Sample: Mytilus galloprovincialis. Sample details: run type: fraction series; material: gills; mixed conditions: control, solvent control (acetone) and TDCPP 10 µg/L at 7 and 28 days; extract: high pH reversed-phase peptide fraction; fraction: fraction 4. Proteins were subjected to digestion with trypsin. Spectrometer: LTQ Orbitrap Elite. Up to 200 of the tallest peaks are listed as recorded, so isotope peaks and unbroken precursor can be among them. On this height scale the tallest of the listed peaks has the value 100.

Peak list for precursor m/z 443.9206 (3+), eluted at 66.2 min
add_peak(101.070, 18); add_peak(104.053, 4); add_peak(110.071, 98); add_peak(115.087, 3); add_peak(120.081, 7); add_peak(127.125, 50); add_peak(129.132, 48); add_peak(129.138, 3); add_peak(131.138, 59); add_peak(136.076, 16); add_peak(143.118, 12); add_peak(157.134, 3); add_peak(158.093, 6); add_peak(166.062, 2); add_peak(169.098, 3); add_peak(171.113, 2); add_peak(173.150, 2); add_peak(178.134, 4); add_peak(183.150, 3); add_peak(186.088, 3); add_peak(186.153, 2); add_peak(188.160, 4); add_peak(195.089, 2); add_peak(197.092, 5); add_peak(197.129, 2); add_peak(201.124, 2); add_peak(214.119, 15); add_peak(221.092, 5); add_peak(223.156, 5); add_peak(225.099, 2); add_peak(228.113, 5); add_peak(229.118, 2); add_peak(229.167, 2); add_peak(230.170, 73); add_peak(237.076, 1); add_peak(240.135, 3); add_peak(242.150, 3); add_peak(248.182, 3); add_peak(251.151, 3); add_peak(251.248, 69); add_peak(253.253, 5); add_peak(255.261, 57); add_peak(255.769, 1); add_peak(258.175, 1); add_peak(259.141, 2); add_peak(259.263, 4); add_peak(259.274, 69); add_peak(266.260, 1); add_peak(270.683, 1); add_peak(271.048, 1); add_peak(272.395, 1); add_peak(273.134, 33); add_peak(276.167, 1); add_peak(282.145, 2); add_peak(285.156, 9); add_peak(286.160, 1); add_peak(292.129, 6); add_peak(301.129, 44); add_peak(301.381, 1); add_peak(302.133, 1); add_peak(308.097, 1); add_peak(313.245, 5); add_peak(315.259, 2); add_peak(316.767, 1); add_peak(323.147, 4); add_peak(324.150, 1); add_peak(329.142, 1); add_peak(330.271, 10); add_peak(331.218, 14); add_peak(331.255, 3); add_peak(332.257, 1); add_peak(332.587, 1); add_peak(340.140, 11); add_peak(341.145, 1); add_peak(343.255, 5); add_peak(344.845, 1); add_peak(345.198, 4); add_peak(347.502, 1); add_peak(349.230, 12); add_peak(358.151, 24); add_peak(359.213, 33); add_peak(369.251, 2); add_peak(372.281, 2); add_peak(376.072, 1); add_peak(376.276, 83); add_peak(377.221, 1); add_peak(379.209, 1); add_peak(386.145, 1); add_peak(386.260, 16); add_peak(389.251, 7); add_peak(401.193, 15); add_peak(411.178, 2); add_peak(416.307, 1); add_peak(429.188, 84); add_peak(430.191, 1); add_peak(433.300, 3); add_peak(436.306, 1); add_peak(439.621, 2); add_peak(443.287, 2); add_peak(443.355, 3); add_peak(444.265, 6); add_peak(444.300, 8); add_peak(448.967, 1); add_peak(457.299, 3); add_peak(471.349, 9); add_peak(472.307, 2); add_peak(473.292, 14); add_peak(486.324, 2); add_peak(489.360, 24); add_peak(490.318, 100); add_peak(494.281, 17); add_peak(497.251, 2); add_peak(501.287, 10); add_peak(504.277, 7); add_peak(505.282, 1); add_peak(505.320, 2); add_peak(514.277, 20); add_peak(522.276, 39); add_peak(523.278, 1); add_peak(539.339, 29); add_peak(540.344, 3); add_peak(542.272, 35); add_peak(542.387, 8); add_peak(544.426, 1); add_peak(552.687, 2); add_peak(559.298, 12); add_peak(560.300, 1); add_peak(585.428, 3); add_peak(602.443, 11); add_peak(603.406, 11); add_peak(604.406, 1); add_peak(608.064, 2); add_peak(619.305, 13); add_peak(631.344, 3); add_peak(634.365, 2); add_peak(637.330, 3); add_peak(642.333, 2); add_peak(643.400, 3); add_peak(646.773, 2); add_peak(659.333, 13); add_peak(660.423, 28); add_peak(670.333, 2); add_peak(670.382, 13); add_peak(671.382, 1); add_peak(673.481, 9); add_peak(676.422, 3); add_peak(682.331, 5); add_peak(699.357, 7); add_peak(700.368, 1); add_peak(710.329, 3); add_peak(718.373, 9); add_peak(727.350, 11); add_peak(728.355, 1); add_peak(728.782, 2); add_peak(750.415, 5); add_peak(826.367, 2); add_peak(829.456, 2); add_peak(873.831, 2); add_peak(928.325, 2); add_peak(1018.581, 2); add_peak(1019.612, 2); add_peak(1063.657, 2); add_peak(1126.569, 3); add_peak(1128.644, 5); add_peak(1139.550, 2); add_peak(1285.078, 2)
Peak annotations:
490.318,y(2)
110.071,immonium H
429.188,b(4)
376.276,y(1)
230.170,whole tag
131.138,reporter
127.125,reporter
129.132,reporter
301.129,b(2)
542.272,b(5)
273.134,a(2)
660.423,y(4)
358.151,b(3)
514.277,a(5)
101.070,immonium Q
136.076,immonium Y
401.193,a(4)
473.292,y(2)-NH3
143.118,int. GL-CO
603.406,y(3)
340.140,b(3)-H2O
727.350,b(7)
285.156,int. GLN
699.357,a(7)
292.129,int. YGA
158.093,int. QG-CO
221.092,int. YG
643.400,y(4)-NH3
242.150,int. LQ
710.329,b(7)-NH3
186.088,int. QG
129.138,reporter
670.333,b(6)
171.113,int. GL
472.307,y(2)-H2O
411.178,b(4)-H2O
642.333,a(6)
341.145,b(3)-H2O isotope
430.191,b(4) isotope
286.160,int. GLN isotope
604.406,y(3) isotope
728.355,b(7) isotope
302.133,b(2) isotope
Putative peptide: HYGALQGLNK[TMT6plex] (confidence 0.99)
Bond coverage: 8 of 9
Source protein: phosphoglycerate mutase (2,3-diphosphoglycerate-dependent) (MGAL_10B040287, A0A8B6FA55)
Position in protein: 91-100
Residues the ladder does not order: H1-Y2